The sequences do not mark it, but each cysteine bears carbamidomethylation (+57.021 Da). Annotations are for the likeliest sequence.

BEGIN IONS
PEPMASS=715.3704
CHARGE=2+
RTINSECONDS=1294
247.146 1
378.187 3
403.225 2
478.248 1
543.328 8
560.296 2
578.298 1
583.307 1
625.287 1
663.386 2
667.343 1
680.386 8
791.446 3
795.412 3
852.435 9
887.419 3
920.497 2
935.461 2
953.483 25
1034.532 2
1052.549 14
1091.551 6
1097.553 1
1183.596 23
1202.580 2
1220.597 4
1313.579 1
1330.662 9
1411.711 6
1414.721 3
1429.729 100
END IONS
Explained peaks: 543.33 is y5; 680.39 is y6; 795.41 is y7; 852.44 is y8; 953.48 is y9; 1052.55 is y10; 1183.60 is y11; 1330.66 is y12; 247.15 is b2; 378.19 is b3; 578.30 is b5; 887.42 is b8; 1097.55 is b10; 935.46 is y9-H2O; 1034.53 is y10-H2O; 560.30 is b5-H2O; 1429.73 is p
Possible peptides:
#1 VFMVTGDHPLTGR (confidence 99%)
PTMs: none
Chemical formula: C63H100N18O18S
Theoretical neutral mass: 1428.7184 Da
Error: +5.5 ppm
Explained intensity: 86%
Cleavages seen: 9 of 12
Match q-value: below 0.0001
Precursor neutral mass: 1428.726 Da

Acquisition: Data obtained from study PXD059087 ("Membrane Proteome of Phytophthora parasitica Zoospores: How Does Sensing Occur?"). The biological source of the sample is Phytophthora nicotianae. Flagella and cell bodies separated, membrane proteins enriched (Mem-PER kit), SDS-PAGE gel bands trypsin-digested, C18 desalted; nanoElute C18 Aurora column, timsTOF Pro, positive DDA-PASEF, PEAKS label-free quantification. Sample details: material: zoospore flagella membrane fraction; time: zoospore stage; medium: V8 liquid medium, then 2% water agar for 7 days, zoospores released in water; extract: membrane-enriched (Mem-PER), SDS-PAGE gel band in-gel tryptic digest. The proteins were cleaved with trypsin. Spectra from timsTOF Pro.